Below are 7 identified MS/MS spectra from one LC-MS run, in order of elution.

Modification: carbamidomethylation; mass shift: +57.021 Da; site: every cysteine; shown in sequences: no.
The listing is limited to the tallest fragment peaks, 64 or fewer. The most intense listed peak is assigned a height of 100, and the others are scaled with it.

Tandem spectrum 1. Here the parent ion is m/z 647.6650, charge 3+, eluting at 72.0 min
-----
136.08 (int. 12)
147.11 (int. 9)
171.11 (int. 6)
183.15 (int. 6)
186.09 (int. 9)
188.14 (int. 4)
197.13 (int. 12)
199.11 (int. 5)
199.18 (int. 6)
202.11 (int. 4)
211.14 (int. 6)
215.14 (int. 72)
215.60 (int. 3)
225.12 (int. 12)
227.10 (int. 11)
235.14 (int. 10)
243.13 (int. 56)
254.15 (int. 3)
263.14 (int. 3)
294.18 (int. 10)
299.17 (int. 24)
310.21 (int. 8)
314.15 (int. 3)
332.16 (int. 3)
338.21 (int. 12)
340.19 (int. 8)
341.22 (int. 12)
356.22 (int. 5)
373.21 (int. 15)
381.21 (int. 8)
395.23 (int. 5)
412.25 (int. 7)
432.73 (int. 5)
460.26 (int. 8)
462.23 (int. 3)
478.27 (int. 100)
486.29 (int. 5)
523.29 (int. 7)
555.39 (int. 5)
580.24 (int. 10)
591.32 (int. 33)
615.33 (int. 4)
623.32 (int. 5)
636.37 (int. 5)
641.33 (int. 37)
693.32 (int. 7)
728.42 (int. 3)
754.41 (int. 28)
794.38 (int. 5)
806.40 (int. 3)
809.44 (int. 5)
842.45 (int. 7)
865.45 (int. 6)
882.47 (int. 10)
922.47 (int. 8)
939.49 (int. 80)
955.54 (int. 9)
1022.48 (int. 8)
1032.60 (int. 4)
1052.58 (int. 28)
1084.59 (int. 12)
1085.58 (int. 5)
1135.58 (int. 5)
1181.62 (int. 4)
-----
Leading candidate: YFRPTEVELLLGDCTK
Posterior probability: 0.90
Competing matches: -
Calculated monoisotopic mass: 1939.9713 Da
Intensity explained: 8%
Labelled peaks: {"136.08": "imm. Y", "147.11": "y1", "460.26": "y8^2+", "580.24": "y5", "693.32": "y6", "794.38": "b6", "806.40": "y7", "1022.48": "b8", "1135.58": "b9"}
Looks chimeric with: ELIGQLYPSFK/2 at m/z 647.86, with b2 243.13, y2 294.18, b3 356.22, y3 381.21, y4 478.27, y5 641.33, y6 754.41, y7 882.47, y8 939.49, y9 1052.58

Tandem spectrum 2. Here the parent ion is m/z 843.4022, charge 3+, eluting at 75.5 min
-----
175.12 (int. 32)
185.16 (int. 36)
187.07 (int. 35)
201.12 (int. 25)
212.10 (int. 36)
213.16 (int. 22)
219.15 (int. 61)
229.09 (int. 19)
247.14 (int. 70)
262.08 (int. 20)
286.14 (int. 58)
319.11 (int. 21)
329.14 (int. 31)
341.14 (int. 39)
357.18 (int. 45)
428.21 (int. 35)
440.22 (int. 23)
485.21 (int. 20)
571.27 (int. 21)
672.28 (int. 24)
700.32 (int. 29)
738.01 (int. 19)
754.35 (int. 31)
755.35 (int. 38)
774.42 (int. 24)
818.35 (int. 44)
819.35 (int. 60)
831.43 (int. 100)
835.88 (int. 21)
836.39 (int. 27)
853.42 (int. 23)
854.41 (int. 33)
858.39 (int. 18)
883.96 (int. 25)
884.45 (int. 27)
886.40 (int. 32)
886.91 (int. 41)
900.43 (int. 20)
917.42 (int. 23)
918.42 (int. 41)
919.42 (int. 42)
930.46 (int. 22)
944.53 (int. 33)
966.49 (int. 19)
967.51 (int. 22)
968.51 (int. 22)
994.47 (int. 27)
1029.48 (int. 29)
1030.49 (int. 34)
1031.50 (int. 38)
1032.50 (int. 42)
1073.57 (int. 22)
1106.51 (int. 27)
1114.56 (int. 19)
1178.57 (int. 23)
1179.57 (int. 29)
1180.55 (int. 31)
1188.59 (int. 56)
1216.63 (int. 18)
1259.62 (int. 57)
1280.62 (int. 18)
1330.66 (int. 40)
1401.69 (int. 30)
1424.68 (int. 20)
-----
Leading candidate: VFAPNEVTGASQFWYLM(+15.99)HQMR
Posterior probability: 0.85
Competing matches: other 0.15
Calculated monoisotopic mass: 2527.1777 Da
Intensity explained: 23%
Protein: Ribosomal protein L18 (Esi_0321_0011, D8LL36)
Labelled peaks: {"175.12": "y1", "219.15": "a2", "247.14": "b2", "286.14": "y4^2+", "571.27": "y4", "835.88": "y13^2+", "836.39": "y13^2+ iso1", "886.40": "y14^2+", "886.91": "y14^2+ iso1", "930.46": "y7-CH4SO", "994.47": "y7", "1180.55": "y8", "1330.66": "b13-H2O"}

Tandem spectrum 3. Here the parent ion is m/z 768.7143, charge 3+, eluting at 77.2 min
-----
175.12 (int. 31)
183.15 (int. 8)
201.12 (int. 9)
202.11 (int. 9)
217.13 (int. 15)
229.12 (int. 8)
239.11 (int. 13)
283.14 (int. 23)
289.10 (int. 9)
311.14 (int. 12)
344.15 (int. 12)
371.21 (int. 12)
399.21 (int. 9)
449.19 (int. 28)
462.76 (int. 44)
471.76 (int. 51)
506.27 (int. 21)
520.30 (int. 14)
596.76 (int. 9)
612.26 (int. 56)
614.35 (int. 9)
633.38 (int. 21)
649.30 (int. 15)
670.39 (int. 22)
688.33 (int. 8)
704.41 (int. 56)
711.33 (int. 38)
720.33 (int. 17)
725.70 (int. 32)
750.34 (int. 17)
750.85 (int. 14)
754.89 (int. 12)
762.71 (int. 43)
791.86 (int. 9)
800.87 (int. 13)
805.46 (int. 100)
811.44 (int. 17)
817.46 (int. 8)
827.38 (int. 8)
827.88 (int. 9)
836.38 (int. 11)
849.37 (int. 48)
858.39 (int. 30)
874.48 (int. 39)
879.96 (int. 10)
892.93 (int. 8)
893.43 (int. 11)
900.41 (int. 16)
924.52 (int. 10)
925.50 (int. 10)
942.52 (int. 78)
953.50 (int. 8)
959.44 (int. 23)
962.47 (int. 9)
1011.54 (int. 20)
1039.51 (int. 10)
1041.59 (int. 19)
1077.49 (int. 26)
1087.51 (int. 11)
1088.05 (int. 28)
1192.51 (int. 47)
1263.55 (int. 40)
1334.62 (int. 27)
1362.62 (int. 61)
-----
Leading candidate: RFSEEAELDDAVHTALLTMR
Posterior probability: 0.99
Competing matches: -
Calculated monoisotopic mass: 2303.1216 Da
Intensity explained: 60%
Protein: Proteasome alpha-type subunits domain-containing protein (Esi_0363_0007, D7FZD1)
Labelled peaks: {"175.12": "y1", "201.12": "internal LD-CO", "229.12": "internal LD", "239.11": "internal HT", "344.15": "internal LDD", "462.76": "y8-H2O^2+", "471.76": "y8^2+", "596.76": "b10^2+", "633.38": "y5", "649.30": "b5", "704.41": "y6", "720.33": "b6", "750.34": "b13^2+", "762.71": "precursor-H2O^3+", "791.86": "b14-H2O^2+", "800.87": "b14^2+", "805.46": "y7", "827.38": "b15-H2O^2+", "827.88": "b15-H2O^2+ iso1", "836.38": "b15^2+", "849.37": "b7", "892.93": "b16^2+", "893.43": "b16^2+ iso1", "924.52": "y8-H2O", "942.52": "y8", "962.47": "b8", "1041.59": "y9", "1077.49": "b9", "1192.51": "b10", "1263.55": "b11", "1334.62": "a12", "1362.62": "b12"}
Looks chimeric with: PGPFSVAEDPGDFHIFNVHHGFPEGLVR/4 at m/z 769.38, with b4 399.21, y6 670.39, y8 874.48, b9 900.41, y9 1011.54

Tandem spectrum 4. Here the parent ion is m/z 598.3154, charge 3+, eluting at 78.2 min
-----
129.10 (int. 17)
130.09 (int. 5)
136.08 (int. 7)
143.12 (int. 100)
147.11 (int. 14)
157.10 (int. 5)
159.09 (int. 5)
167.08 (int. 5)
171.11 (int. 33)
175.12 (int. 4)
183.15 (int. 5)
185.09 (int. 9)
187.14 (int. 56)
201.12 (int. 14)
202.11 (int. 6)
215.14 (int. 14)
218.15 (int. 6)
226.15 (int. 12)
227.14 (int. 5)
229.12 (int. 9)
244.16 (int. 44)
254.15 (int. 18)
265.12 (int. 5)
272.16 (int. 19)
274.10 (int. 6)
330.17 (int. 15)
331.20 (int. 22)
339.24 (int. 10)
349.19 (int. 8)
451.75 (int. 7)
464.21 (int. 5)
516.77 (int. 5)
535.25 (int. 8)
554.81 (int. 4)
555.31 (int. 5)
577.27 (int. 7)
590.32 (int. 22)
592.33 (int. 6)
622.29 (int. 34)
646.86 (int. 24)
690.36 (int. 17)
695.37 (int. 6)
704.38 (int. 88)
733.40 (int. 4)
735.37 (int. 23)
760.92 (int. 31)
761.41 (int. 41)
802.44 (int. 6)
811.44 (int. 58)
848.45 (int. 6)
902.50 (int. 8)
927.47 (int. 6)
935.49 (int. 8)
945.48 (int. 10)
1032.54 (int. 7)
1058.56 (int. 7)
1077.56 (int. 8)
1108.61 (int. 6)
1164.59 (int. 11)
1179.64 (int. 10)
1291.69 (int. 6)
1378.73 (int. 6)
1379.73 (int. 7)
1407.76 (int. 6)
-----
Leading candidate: KDFWIAPSILSADMAK
Posterior probability: 0.99
Competing matches: -
Calculated monoisotopic mass: 1791.9229 Da
Intensity explained: 25%
Protein: Ribulose-phosphate 3-epimerase (RPE, D8LBH8)
Labelled peaks: {"129.10": "y1-H2O", "130.09": "y1-NH3", "147.11": "y1", "159.09": "imm. W", "201.12": "y2-NH3", "218.15": "y2", "254.15": "internal LSA-H2O", "272.16": "internal LSA", "274.10": "internal SAD", "349.19": "y3", "464.21": "y4", "516.77": "y10^2+", "535.25": "y5", "622.29": "y6", "690.36": "b5", "735.37": "y7", "848.45": "y8", "927.47": "b8-H2O", "935.49": "y9", "945.48": "b8", "1032.54": "y10", "1058.56": "b9"}

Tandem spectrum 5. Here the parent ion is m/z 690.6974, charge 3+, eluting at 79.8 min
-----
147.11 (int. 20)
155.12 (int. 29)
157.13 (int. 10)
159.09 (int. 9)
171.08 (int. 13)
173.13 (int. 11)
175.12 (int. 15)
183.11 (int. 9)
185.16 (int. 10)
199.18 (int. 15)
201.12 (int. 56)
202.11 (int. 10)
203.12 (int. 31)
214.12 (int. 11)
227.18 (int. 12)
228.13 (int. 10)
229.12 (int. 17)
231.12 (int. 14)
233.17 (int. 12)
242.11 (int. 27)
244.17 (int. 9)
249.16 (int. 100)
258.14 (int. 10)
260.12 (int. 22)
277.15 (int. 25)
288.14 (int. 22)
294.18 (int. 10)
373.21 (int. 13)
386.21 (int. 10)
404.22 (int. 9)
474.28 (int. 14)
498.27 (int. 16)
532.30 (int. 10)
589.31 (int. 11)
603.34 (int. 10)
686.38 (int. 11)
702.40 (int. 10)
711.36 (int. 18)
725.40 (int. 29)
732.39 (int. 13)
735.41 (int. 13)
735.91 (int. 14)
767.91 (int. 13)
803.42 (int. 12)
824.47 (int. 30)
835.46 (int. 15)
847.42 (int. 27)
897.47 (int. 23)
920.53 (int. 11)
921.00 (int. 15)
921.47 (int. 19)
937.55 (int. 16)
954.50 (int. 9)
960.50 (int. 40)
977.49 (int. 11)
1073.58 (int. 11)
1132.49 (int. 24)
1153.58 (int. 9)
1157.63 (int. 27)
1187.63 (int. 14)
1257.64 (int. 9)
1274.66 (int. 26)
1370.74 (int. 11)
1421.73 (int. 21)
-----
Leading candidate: YLSTALFSNILDEAKEQK
Posterior probability: 0.99
Competing matches: -
Calculated monoisotopic mass: 2069.0681 Da
Intensity explained: 43%
Protein: Cysteine synthase (CYS, D7G5F6)
Labelled peaks: {"147.11": "y1", "242.11": "internal STA-H2O", "249.16": "a2", "258.14": "y2-NH3", "260.12": "internal STA", "277.15": "b2", "373.21": "internal LSTA", "386.21": "y3-H2O", "404.22": "y3", "532.30": "y4", "603.34": "y5", "711.36": "y12^2+", "732.39": "y6", "767.91": "y13^2+", "803.42": "y14^2+", "847.42": "y7", "897.47": "y16^2+", "960.50": "y8", "1073.58": "y9", "1187.63": "y10", "1257.64": "y11-NH3", "1274.66": "y11", "1421.73": "y12"}
Looks chimeric with: DLSNRDSEGSALVNLGFFK/3 at m/z 690.35, with b2 229.12, y2 294.18, y4 498.27, y6 725.40, y7 824.47, y8 937.55, b11 1132.49

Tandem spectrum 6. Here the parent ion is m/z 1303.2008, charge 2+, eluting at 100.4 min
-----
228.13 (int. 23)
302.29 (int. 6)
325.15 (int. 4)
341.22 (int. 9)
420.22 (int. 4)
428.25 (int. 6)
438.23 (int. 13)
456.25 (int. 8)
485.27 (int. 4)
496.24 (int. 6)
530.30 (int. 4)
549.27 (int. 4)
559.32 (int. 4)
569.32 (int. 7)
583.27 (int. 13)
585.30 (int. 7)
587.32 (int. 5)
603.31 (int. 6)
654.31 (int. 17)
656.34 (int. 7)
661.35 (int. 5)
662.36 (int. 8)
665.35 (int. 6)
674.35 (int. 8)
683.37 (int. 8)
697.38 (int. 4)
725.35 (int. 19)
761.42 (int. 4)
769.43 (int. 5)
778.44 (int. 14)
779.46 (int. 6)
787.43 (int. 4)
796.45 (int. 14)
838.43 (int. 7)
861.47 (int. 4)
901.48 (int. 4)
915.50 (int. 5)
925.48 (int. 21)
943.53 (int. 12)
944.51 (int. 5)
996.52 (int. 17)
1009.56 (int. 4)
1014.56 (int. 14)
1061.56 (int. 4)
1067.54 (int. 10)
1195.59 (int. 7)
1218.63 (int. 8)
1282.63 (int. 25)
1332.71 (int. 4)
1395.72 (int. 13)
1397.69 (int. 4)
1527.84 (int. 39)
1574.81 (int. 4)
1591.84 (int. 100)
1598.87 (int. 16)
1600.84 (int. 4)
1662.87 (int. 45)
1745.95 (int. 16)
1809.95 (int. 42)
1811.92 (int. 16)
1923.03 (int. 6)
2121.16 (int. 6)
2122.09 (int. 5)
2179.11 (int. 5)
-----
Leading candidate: VQLSGPTLFAPVISQAASLAASTM(+15.99)TK
Posterior probability: 0.99
Competing matches: -
Calculated monoisotopic mass: 2604.3833 Da
Intensity explained: 77%
Protein: N/a (Copine, D7FXN0)
Labelled peaks: {"228.13": "b2", "341.22": "b3", "428.25": "b4", "485.27": "b5", "496.24": "y4", "530.30": "internal PTLFA", "583.27": "y5", "654.31": "y6", "661.35": "y7-CH4SO", "665.35": "b7-H2O", "683.37": "b7", "725.35": "y7", "778.44": "b8-H2O", "787.43": "y16-H2O^2+", "796.45": "b8", "838.43": "y8", "861.47": "y9-CH4SO", "925.48": "y9", "943.53": "b9", "996.52": "y10", "1014.56": "b10", "1067.54": "y11", "1195.59": "y12", "1218.63": "y13-CH4SO", "1282.63": "y13", "1395.72": "y14", "1527.84": "y16-CH4SO", "1574.81": "y16-NH3", "1591.84": "y16", "1598.87": "y17-CH4SO", "1662.87": "y17", "1745.95": "y18-CH4SO", "1809.95": "y18", "1923.03": "y19", "2121.16": "y21"}

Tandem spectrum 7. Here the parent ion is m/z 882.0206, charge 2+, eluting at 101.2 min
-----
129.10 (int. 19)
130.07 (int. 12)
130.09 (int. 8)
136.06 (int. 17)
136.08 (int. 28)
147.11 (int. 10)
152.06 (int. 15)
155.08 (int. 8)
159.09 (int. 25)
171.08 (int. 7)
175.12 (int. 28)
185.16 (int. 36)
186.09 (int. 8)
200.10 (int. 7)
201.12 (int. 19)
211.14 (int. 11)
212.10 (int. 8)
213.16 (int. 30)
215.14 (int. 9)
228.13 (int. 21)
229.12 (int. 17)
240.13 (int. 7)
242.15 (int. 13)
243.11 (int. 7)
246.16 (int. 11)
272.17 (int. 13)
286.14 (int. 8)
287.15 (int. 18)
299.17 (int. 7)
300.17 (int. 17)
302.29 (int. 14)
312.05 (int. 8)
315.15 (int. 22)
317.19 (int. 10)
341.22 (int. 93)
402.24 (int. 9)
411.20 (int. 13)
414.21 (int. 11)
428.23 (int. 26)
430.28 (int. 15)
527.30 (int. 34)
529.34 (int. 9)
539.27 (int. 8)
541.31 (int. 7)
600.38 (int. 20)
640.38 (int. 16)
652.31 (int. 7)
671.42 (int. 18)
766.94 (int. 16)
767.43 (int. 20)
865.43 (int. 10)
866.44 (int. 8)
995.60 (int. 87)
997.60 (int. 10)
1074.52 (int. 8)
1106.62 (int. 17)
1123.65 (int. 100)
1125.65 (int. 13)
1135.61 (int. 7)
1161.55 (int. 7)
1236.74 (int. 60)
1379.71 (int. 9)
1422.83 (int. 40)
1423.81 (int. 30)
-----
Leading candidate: LVQWLQNPIAAVLAAR
Posterior probability: 0.99
Competing matches: -
Calculated monoisotopic mass: 1762.0254 Da
Intensity explained: 66%
Protein: Ferrochelatase (FECH, D7FNI1)
Labelled peaks: {"159.09": "imm. W", "175.12": "y1", "185.16": "a2", "211.14": "internal PI", "212.10": "internal NP", "213.16": "b2", "228.13": "internal VQ", "242.15": "internal LQ", "243.11": "internal QN", "246.16": "y2", "287.15": "internal QW-CO", "300.17": "y3-NH3", "315.15": "internal QW", "317.19": "y3", "341.22": "b3", "428.23": "internal QWL", "430.28": "y4", "527.30": "b4", "529.34": "y5", "600.38": "y6", "640.38": "b5", "671.42": "y7", "767.43": "y14-NH3^2+", "995.60": "y10", "1106.62": "y11-NH3", "1123.65": "y11", "1236.74": "y12", "1422.83": "y13"}

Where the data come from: Organism(s): Ectocarpus siliculosus. Proteins were cut into peptides with trypsin. Instrument: Q Exactive HF-X, HCD.